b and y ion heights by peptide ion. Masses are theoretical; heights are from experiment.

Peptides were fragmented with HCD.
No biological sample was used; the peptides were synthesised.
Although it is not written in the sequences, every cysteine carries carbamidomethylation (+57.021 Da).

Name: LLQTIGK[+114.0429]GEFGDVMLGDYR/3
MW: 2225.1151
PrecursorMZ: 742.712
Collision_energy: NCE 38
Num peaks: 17
175.119 21 y1
227.175 13 b2
338.182 100 y2
355.234 7 b3
453.209 3 y3
456.282 6 b4
510.231 23 y4
623.315 29 y5
754.355 32 y6
829.386 2 y14²⁺
853.424 21 y7
968.451 8 y8
1025.472 20 y9
1172.541 13 y10
1301.583 4 y11
1358.604 20 y12
1657.764 3 y14

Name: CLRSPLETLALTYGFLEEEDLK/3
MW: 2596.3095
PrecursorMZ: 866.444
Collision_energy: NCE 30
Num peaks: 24
147.113 16 y1
260.197 15 y2
375.224 6 y3
428.721 7 b7²⁺
479.245 65 b8²⁺
504.266 13 y4
535.787 32 b9²⁺
571.305 58 b10²⁺
633.309 15 y5
678.371 20 b12²⁺
727.392 12 b6
762.352 30 y6
856.435 25 b7
875.436 19 y7
957.482 45 b8
1022.504 33 y8
1070.566 27 b9
1079.526 100 y9
1141.603 48 b10
1242.589 40 y10
1254.688 14 b11
1343.637 34 y11
1355.735 6 b12
1456.721 12 y12

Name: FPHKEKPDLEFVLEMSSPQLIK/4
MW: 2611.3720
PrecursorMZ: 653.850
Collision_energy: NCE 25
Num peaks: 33
147.113 10 y1
245.128 3 b2
260.197 6 y2
299.700 7 y5²⁺
343.216 3 y6²⁺
373.281 3 y3
382.187 1 b3
386.732 2 y7²⁺
452.252 5 y8²⁺
489.926 2 b12³⁺
490.253 2 b8²⁺
527.621 4 b13³⁺
570.635 6 b14³⁺
573.315 2 y10²⁺
598.392 46 y5
611.317 6 b10²⁺
639.325 2 b5
643.326 4 b16³⁺
684.851 23 b11²⁺
685.424 26 y6
734.385 85 b12²⁺
747.373 2 b19³⁺
772.456 59 y7
785.068 3 b20³⁺
790.927 66 b13²⁺
855.448 100 b14²⁺
903.497 33 y8
920.969 11 b15²⁺
964.485 4 b16²⁺
1008.001 4 b17²⁺
1032.539 18 y9
1120.556 5 b19²⁺
1145.623 3 y10